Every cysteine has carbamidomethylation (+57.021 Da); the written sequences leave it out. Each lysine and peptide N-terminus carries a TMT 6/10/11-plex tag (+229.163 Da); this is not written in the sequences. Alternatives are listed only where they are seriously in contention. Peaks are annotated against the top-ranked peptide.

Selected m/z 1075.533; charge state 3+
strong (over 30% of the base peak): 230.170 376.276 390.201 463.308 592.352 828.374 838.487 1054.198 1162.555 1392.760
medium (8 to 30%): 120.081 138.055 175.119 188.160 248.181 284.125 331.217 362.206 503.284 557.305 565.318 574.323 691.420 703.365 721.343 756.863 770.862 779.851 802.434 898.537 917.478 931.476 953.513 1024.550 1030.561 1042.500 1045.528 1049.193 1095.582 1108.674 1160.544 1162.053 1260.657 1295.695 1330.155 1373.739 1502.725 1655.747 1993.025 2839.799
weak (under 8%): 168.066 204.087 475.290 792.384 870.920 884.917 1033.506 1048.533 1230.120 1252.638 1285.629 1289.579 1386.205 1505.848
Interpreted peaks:
ion	m/z
y1	376.276
y2	463.308
y3	592.352
y4	691.420
y5	838.487
y6	953.513
y7	1024.550
y8	1095.582
y10	1295.695
y11	1392.760
y12	1505.848
b1	390.201
b2	503.284
b3	574.323
b4	703.365
b5	802.434
b6	931.476
b7	1045.528
b8	1160.544
b9	1289.579
b13-CH4SO	1655.747
a1	362.206
a2	475.290
precursor-CH4SO 3+	1054.198
internal PAD	284.125
imm(F)	120.081
tag ion	230.170
Peptide: CIAEVENDEM(ox)PADLPSLAADFVESK
Est. probability: 0.80
Other candidates: CIAEVENDEMP(ox)ADLPSLAADFVESK 0.15
These differ only in where the modification sits.
From protein: Albumin (ALB, P02768)
Taxon: Homo sapiens

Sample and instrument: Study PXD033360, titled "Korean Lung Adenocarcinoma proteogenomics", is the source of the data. In terms of species, the sample is from Homo sapiens. Proteolysis: trypsin. Acquisition details: instrument Q Exactive, fragmentation HCD.